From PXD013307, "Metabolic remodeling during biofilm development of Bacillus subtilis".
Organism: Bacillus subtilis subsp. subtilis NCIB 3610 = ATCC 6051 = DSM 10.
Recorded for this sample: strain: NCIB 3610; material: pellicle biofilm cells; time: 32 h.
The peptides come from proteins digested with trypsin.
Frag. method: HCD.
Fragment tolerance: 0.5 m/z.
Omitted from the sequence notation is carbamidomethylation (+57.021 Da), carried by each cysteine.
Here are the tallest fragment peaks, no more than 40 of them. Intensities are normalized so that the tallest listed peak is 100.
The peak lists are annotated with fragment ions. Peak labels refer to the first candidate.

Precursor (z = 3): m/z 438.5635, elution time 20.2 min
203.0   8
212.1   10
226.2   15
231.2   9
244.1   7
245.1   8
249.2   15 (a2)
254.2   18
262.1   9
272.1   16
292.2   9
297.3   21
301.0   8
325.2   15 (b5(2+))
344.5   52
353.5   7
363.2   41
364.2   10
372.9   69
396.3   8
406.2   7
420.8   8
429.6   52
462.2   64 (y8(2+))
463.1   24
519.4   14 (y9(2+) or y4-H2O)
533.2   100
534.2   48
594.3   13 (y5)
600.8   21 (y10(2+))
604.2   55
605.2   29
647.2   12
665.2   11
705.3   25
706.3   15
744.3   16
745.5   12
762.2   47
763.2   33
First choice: IYDEQAGVYKK
Match probability: 90%
Modified residues: none
Elemental formula: C60H92N14O19
Bonds covered: 4 of 10
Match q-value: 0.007
Taxon: Bacillus subtilis
Neutral mass: 1312.669 Da